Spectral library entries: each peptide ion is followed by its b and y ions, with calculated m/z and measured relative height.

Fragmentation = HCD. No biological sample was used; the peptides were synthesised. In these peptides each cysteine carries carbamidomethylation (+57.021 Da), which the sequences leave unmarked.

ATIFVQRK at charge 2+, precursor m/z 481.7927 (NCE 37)
(147.1128) 7 = y1
(173.0921) 16 = b2
(303.2139) 4 = y2
(339.2083) 11 = y5^2
(395.7503) 5 = y6^2
(431.2725) 21 = y3
(446.2742) 1 = y7^2
(530.3409) 44 = y4
(660.3715) 11 = b6
(677.4093) 100 = y5
(790.4934) 29 = y6
(891.5411) 2 = y7

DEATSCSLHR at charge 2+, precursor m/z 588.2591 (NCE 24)
(175.1190) 22 = y1
(245.0768) 79 = b2
(312.1779) 21 = y2
(316.1139) 41 = b3
(336.6660) 1 = y5^2
(380.1819) 6 = y6^2
(417.1616) 23 = b4
(425.2619) 6 = y3
(430.7058) 39 = y7^2
(466.2244) 100 = y8^2
(504.1936) 2 = b5
(512.2939) 18 = y4
(530.7457) 34 = y9^2
(664.2243) 2 = b6
(672.3246) 31 = y5
(751.2563) 2 = b7
(759.3566) 79 = y6
(860.4043) 66 = y7
(864.3404) 2 = b8
(931.4414) 44 = y8
(1001.3993) 15 = b9

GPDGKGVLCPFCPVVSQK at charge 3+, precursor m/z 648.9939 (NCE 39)
(147.1128) 22 = y1
(155.0815) 11 = b2
(270.1085) 23 = b3
(275.1714) 13 = y2
(306.1610) 1 = b7^2
(327.1299) 12 = b4
(329.2001) 8 = y6^2
(362.2034) 79 = y3
(362.7030) 3 = b8^2
(409.2155) 5 = y7^2
(442.7184) 4 = b9^2
(455.2249) 36 = b5
(461.2718) 53 = y4
(491.2448) 2 = b10^2
(512.2463) 8 = b6
(531.2761) 4 = y9^2
(560.3402) 12 = y5
(611.3148) 29 = b7
(657.3930) 100 = y6
(724.3988) 36 = b8
(817.4236) 35 = y7
(884.4294) 36 = b9
(964.4921) 10 = y8
(1061.5448) 17 = y9
(1128.5507) 4 = b11
(1221.5754) 2 = y10

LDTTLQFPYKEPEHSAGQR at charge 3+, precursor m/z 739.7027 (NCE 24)
(175.1190) 12 = y1
(229.1183) 15 = b2
(328.1672) 16 = y6^2
(330.1660) 22 = b3
(431.2137) 20 = b4
(441.2148) 19 = y8^2
(518.2681) 21 = y5
(544.2977) 18 = b5
(569.7836) 13 = y10^2
(604.3215) 10 = b10^2
(655.3270) 14 = y6
(699.8417) 100 = y12^2
(773.3759) 77 = y13^2
(837.4052) 61 = y14^2
(881.4224) 33 = y8
(893.9360) 38 = b15^2
(893.9472) 38 = y15^2
(944.4710) 36 = y16^2
(994.9949) 22 = y17^2
(1079.5408) 14 = b9

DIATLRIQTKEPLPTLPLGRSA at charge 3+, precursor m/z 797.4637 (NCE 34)
(177.0870) 1 = y2
(229.1183) 27 = b2
(300.1554) 10 = b3
(300.6768) 7 = y6^2
(333.1881) 1 = y3
(335.6978) 1 = b6^2
(357.2189) 4 = y7^2
(390.2096) 5 = y4
(392.2398) 1 = b7^2
(401.2031) 5 = b4
(456.2691) 30 = y9^2
(503.2936) 4 = y5
(506.7929) 1 = b9^2
(512.8111) 3 = y10^2
(514.2871) 1 = b5
(561.3375) 3 = y11^2
(570.8404) 1 = b10^2
(600.3464) 79 = y6
(635.3617) 36 = b11^2
(670.3882) 10 = b6
(683.8881) 16 = b12^2
(689.9062) 1 = y13^2
(713.4304) 14 = y7
(740.4301) 9 = y14^2
(783.4723) 4 = b7
(788.9565) 1 = b14^2
(814.4781) 12 = y8
(839.4803) 1 = b15^2
(896.0223) 1 = b16^2
(911.5309) 100 = y9
(939.0520) 1 = y17^2
(995.5940) 2 = y18^2
(1012.5786) 8 = b9
(1024.6150) 6 = y10
(1029.6016) 7 = b19^2
(1046.1179) 3 = y19^2
(1081.6365) 7 = y20^2
(1121.6677) 22 = y11
(1140.6736) 7 = b10
(1250.7103) 2 = y12
(1269.7162) 8 = b11

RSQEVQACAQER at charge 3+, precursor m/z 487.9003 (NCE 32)
(175.1190) 10 = y1
(186.6031) 1 = b3^2
(216.6137) 1 = y3^2
(244.1404) 5 = b2
(251.1244) 6 = b4^2
(252.1323) 1 = y4^2
(300.6586) 7 = b5^2
(304.1616) 6 = y2
(332.1476) 7 = y5^2
(364.6879) 3 = b6^2
(367.6661) 1 = y6^2
(372.1990) 16 = b3
(400.2065) 3 = b7^2
(431.6954) 1 = y7^2
(432.2201) 15 = y3
(501.2416) 100 = b4
(503.2572) 37 = y4
(600.3100) 51 = b5
(663.2879) 47 = y5
(728.3686) 21 = b6
(734.3250) 63 = y6
(799.4057) 8 = b7
(862.3836) 21 = y7
(959.4363) 1 = b8
(961.4520) 1 = y8

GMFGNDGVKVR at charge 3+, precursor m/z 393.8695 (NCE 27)
(175.1190) 9 = y1
(189.0692) 12 = b2
(201.6448) 1 = y3^2
(251.1790) 1 = y4^2
(274.1874) 8 = y2
(279.6897) 9 = y5^2
(336.1376) 1 = b3
(337.2032) 8 = y6^2
(394.2247) 24 = y7^2
(402.2823) 16 = y3
(422.7354) 80 = y8^2
(496.2696) 100 = y9^2
(501.3507) 4 = y4
(558.3722) 23 = y5
(561.7899) 1 = y10^2
(673.3992) 12 = y6
(787.4421) 7 = y7
(844.4636) 9 = y8

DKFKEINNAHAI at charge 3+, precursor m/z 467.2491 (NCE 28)
(132.1019) 24 = y1
(203.1390) 37 = y2
(244.1292) 20 = b2
(260.1499) 1 = b4^2
(263.1426) 1 = y5^2
(320.1641) 3 = y6^2
(324.6712) 8 = b5^2
(340.1979) 25 = y3
(376.7061) 3 = y7^2
(381.2133) 11 = b6^2
(391.1976) 18 = b3
(411.2350) 21 = y4
(438.2347) 6 = b7^2
(441.2274) 1 = y8^2
(495.2562) 7 = b8^2
(505.2749) 25 = y9^2
(519.2925) 9 = b4
(525.2780) 30 = y5
(530.7747) 15 = b9^2
(578.8091) 100 = y10^2
(599.3042) 49 = b10^2
(634.8228) 20 = b11^2
(639.3209) 47 = y6
(642.8566) 4 = y11^2
(648.3351) 16 = b5
(752.4050) 14 = y7
(761.4192) 6 = b6
(875.4622) 2 = b7
(881.4476) 23 = y8
(1060.5422) 13 = b9

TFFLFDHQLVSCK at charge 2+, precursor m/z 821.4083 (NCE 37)
(147.1128) 16 = y1
(249.1234) 100 = b2
(307.1435) 28 = y2
(394.1755) 44 = y3
(396.1918) 33 = b3
(436.2263) 4 = y7^2
(493.2439) 15 = y4
(493.7398) 2 = y8^2
(509.2758) 4 = b4
(567.2740) 4 = y9^2
(575.2900) 1 = b9^2
(606.3279) 15 = y5
(623.8161) 4 = y10^2
(697.3503) 4 = y11^2
(734.3865) 10 = y6
(771.3712) 2 = b6
(871.4454) 17 = y7
(908.4301) 6 = b7
(986.4724) 11 = y8
(1036.4886) 12 = b8
(1133.5408) 13 = y9
(1149.5728) 5 = b9
(1246.6249) 6 = y10
(1248.6411) 1 = b10
(1393.6932) 4 = y11

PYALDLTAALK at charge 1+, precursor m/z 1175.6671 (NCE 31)
(332.1605) 41 = b3
(445.2445) 34 = b4
(503.3188) 76 = y5
(560.2715) 100 = b5
(616.4028) 53 = y6
(673.3555) 18 = b6
(731.4298) 11 = y7
(774.4033) 18 = b7

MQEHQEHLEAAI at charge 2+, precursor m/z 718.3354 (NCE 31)
(132.1019) 6 = y1
(203.1390) 9 = y2
(260.1064) 15 = b2
(274.1761) 2 = y3
(389.1489) 6 = b3
(403.2187) 1 = y4
(460.6876) 54 = b7^2
(516.3028) 1 = y5
(517.2296) 33 = b8^2
(526.2078) 6 = b4
(581.7509) 100 = b9^2
(588.7858) 1 = y10^2
(617.2695) 87 = b10^2
(652.7880) 23 = b11^2
(654.2664) 6 = b5
(782.4043) 1 = y7
(783.3090) 13 = b6
(910.4629) 1 = y8
(920.3679) 23 = b7
(1033.4520) 6 = b8
(1047.5217) 4 = y9
(1162.4946) 6 = b9
(1176.5643) 3 = y10
(1233.5317) 3 = b10
(1304.5688) 2 = b11